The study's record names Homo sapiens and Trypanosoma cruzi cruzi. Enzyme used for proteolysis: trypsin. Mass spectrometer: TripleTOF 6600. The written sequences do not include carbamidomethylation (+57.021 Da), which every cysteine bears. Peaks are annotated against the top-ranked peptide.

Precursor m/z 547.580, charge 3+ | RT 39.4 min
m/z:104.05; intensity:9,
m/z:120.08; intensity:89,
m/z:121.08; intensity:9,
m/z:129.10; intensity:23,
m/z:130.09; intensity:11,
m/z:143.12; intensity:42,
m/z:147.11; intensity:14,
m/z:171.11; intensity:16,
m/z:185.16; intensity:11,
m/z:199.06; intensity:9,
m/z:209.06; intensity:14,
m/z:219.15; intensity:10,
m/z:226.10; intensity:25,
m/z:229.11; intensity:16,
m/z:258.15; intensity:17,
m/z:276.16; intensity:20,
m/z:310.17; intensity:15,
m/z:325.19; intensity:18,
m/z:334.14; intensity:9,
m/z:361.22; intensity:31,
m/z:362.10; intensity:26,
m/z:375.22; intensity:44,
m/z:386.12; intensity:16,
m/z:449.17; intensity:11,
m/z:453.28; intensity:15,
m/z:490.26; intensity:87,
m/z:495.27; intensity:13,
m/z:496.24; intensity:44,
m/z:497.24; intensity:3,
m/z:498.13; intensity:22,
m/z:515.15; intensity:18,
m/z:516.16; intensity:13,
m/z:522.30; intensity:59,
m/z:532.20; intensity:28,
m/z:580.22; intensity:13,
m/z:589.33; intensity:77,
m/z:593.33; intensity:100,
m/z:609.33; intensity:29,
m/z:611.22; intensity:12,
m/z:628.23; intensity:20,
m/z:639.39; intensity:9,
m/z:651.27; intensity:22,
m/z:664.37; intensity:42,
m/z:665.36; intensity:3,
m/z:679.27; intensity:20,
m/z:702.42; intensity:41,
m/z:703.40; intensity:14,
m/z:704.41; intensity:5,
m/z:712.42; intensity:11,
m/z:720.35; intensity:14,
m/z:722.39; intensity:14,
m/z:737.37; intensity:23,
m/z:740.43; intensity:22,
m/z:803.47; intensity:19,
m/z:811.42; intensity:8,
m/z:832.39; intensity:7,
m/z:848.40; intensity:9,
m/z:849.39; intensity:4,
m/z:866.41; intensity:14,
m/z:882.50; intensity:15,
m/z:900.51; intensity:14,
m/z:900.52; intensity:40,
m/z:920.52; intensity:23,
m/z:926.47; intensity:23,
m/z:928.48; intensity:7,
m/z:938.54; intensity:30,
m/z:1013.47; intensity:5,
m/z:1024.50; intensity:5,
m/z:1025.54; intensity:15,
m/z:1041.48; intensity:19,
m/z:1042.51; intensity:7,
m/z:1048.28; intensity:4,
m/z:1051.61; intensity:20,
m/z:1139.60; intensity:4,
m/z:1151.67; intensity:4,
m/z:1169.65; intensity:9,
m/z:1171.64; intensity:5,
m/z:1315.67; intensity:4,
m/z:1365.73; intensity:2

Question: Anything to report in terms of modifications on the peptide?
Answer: Yes, record cyclisation to pyroglutamate on the N-terminus.

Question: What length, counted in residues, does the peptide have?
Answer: It has 13 residues.

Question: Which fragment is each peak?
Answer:
120.08	Imm-F
129.10	y1-H2O+
147.11	y1+
209.06	b2-NH3+
310.17	y2+
386.12	b3+
496.24	y4+
498.13	b4-NH3+
515.15	b4+
609.33	y5+
611.22	b5-NH3+
628.23	b5+
720.35	y6-NH3+
737.37	y6+
848.40	y7-H2O+
849.39	y7-NH3+
866.41	y7+

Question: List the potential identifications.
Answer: [-17.0265]-QNCELFEQLGEYK
Match probability: 0.99